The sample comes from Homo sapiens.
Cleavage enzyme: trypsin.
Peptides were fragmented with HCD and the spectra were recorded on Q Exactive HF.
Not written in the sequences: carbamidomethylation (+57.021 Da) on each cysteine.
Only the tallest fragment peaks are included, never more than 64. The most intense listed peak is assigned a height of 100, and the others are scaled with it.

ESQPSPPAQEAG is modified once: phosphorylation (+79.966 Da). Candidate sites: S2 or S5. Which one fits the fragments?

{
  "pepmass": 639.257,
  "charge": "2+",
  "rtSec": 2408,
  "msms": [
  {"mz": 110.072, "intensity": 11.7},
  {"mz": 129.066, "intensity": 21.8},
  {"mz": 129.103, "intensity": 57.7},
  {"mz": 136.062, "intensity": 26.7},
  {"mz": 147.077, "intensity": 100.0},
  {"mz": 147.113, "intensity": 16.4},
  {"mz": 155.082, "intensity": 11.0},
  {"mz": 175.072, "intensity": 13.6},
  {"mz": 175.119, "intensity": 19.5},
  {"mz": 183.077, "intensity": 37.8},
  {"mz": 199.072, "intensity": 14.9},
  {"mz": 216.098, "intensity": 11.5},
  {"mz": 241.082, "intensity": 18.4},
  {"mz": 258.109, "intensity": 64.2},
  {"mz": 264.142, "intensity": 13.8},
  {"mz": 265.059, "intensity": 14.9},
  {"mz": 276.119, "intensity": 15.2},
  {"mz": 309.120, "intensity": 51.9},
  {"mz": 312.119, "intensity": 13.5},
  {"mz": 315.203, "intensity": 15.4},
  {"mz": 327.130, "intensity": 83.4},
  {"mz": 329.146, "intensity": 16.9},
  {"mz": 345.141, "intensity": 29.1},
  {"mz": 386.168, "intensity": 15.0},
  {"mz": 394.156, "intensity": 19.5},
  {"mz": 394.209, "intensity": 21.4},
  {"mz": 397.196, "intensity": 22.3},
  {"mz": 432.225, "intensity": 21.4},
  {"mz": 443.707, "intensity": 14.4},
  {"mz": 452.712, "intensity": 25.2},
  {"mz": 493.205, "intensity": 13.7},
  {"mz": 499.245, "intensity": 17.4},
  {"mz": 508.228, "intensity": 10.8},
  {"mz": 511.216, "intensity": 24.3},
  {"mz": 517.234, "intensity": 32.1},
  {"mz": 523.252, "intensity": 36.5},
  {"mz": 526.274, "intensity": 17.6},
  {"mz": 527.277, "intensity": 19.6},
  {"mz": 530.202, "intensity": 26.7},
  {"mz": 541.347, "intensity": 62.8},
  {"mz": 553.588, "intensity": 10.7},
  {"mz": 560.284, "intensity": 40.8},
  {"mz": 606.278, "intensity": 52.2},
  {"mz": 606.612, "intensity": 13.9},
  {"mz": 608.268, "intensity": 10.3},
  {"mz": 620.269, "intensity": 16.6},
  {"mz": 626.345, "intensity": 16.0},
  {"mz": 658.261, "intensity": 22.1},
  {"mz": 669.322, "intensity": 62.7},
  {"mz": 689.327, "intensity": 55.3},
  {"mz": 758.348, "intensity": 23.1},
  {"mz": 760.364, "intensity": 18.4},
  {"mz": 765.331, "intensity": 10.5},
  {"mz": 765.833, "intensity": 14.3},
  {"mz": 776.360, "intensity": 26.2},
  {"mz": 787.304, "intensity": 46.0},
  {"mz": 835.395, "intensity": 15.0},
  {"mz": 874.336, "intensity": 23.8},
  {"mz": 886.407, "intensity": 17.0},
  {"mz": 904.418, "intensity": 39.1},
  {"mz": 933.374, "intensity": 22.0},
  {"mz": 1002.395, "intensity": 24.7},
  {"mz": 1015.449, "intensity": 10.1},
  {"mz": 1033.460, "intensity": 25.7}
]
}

Judged by b_3 at 345.141 and y_9 at 933.374, the fit is to S5 and not to S2. The position is S5, as in ESQPS[Phospho]PPAQEAG.

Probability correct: 98%
Ion assignments:
| m/z | ion |
|---|---|
| 147.08 | y_2 +AG |
| 276.12 | y_3 +E |
| 669.32 | y_7 |
| 933.37 | y_9 +PS[Phospho] |
| 345.14 | b_3 +ESQ |
| 874.34 | b_8 |
| 1002.40 | b_9 +Q |
| 129.07 | y_2-H2O |
| 258.11 | y_3-H2O |
| 386.17 | y_4-H2O |
| 835.40 | y_9-H3PO4 |
| 199.07 | b_2-H2O |
| 327.13 | b_3-H2O |
| 511.22 | b_5-H3PO4 |
| 608.27 | b_6-H3PO4 |
| 776.36 | b_8-H3PO4 |
| 904.42 | b_9-H3PO4 |
| 1033.46 | b_10-H3PO4 |
| 329.15 | int. AQE |
| 394.21 | int. PPAQ |
| 523.25 | int. PPAQE |
| 530.20 | int. PS[Phospho]PPA |
| 658.26 | int. PS[Phospho]PPAQ |